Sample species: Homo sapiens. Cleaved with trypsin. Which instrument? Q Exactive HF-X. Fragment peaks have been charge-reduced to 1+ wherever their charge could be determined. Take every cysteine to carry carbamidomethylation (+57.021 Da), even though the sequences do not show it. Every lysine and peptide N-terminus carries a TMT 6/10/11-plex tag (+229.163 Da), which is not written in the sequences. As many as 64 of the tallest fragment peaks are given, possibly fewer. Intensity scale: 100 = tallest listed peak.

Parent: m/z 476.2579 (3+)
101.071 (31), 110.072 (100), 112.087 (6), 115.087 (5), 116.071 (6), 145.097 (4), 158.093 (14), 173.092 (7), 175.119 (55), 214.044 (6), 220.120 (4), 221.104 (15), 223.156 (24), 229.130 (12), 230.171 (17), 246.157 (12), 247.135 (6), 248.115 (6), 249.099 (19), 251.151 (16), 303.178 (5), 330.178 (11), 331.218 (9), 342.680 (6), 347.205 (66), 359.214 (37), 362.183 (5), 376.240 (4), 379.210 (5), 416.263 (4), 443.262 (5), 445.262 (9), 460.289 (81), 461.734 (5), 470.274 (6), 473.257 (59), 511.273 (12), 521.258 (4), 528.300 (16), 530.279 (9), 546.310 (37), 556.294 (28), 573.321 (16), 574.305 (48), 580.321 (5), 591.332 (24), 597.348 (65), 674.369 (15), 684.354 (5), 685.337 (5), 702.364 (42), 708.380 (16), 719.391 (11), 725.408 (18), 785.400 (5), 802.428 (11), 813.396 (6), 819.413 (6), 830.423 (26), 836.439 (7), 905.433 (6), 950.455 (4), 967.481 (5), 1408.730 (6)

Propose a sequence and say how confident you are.
ENTQQHITAR (99%)

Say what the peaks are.
101.07 is immonium Q, 110.07 is immonium H, 112.09 is immonium R-NH3, 145.10 is internal TA-CO, 158.09 is y1-NH3, 173.09 is internal TA, 175.12 is y1, 223.16 is internal HI-CO, 229.13 is y2-NH3, 230.17 is cleaved tag, 246.16 is y2, 251.15 is internal HI, 330.18 is y3-NH3, 331.22 is a1, 347.21 is y3, 359.21 is b1, 379.21 is internal QHI, 443.26 is y4-NH3, 445.26 is a2, 460.29 is y4, 473.26 is b2, 546.31 is a3, 556.29 is b3-H2O, 574.31 is b3, 580.32 is y5-NH3, 597.35 is y5, 674.37 is a4, 684.35 is b4-H2O, 685.34 is b4-NH3, 702.36 is b4, 708.38 is y6-NH3, 725.41 is y6, 802.43 is a5, 813.40 is b5-NH3, 830.42 is b5, 836.44 is y7-NH3, 950.46 is b6-NH3, 967.48 is b6